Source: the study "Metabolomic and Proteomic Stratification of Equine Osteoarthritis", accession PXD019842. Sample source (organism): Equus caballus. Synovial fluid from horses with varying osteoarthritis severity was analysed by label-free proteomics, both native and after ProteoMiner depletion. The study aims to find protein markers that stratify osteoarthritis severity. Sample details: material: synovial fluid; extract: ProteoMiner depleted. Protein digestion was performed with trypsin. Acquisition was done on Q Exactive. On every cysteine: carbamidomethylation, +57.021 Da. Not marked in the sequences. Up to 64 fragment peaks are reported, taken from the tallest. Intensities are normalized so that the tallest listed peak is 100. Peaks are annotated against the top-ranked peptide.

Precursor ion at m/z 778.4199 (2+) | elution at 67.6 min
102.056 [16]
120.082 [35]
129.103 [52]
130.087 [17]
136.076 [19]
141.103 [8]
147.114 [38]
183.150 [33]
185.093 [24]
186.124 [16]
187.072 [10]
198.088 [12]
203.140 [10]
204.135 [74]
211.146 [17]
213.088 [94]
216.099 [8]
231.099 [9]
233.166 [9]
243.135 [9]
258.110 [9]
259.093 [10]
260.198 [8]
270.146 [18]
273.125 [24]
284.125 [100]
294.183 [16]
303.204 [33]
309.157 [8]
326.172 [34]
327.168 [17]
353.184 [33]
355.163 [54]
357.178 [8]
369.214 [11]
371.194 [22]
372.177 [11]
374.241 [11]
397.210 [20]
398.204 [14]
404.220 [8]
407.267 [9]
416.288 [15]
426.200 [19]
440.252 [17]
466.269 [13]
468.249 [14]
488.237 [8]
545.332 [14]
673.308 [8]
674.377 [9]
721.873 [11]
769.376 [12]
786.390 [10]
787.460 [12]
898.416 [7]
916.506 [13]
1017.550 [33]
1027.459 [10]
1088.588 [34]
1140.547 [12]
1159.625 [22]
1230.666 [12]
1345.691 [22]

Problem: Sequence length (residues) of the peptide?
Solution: 15 residues long.

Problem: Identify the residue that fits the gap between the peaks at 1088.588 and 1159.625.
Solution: The peaks are 71.037 apart, matching alanine (A) with residue mass 71.037.

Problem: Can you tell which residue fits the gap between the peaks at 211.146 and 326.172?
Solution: The residue matching the gap of 115.026 is aspartate (D), residue mass 115.027.

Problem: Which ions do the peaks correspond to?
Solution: y1 +K (147.114) | y2 +G (204.135) | y3 +V (303.204) | y4 +L (416.288) | y5 +E (545.332) | y6 +E (674.377) | y7 +L (787.460) | y8 +E (916.506) | y9 +T (1017.550) | y10 +A (1088.588) | y11 +A (1159.625) | y12 +A (1230.666) | y13 +D (1345.691) | y14(2+) +P (721.873) | b2 +LP (211.146) | b3 +D (326.172) | b4 +A (397.210) | b5 +A (468.249) | b8 +ATE (769.376) | b11 +LEE (1140.547) | y1-H2O (129.103) | y1-NH3 (130.087) | y2-H2O (186.124) | a2 (183.150) | a4 (369.214) | a5 (440.252) | int. DAA (258.110) | int. PDA (284.125) | int. PDAA (355.163) | int. ELE (372.177) | int. PDAAA (426.200) | imm. E (102.056)

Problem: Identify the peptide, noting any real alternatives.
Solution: {"LPDAAATELEELVGK": "confident"}

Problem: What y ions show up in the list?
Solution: y1, y2, y3, y4, y5, y6, y7, y8, y9, y10, y11, y12, y13 and y14.

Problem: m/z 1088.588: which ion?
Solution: The identity of the m/z 1088.588 peak is y10: the last 10 residues (ATELEELVGK), charge 1+.

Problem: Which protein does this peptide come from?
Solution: Vitamin D-binding protein (GC, F6T0P6), residues 444 to 458.